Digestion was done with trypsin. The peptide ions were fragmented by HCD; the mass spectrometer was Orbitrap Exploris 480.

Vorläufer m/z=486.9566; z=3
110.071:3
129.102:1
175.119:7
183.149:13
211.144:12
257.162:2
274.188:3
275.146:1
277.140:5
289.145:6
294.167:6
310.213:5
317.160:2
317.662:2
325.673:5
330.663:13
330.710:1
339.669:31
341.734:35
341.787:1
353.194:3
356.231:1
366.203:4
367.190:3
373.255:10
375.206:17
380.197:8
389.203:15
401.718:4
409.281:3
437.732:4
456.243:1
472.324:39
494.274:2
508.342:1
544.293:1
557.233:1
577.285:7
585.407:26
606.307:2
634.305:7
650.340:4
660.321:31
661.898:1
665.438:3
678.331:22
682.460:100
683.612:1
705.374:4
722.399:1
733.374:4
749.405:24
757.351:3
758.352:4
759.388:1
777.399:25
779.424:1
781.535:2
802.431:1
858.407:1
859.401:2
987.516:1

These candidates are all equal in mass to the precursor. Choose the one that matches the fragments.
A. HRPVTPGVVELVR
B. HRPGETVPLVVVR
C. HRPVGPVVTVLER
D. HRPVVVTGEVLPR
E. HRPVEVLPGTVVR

B = HRPGETVPLVVVR.

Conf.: almost certain, 99%
Assigned peaks: 175.119 is y(1); 274.188 is y(2); 373.255 is y(3); 472.324 is y(4); 585.407 is y(5); 682.460 is y(6); 341.734 is y(6)^2; 781.535 is y(7); 294.167 is b(2); 577.285 is b(5); 289.145 is b(5)^2; 678.331 is b(6); 339.669 is b(6)^2; 777.399 is b(7); 389.203 is b(7)^2; 437.732 is b(8)^2; 494.274 is b(9)^2; 257.162 is y(2)-NH3; 356.231 is y(3)-NH3; 665.438 is y(6)-NH3; 277.140 is b(2)-NH3; 660.321 is b(6)-H2O; 330.663 is b(6)-H2O^2; 759.388 is b(7)-H2O; 380.197 is b(7)-H2O^2; 650.340 is a(6); 749.405 is a(7); 183.149 is int(PL-CO); 211.144 is int(PL); 310.213 is int(VPL); 409.281 is int(VPLV); 110.071 is Imm-H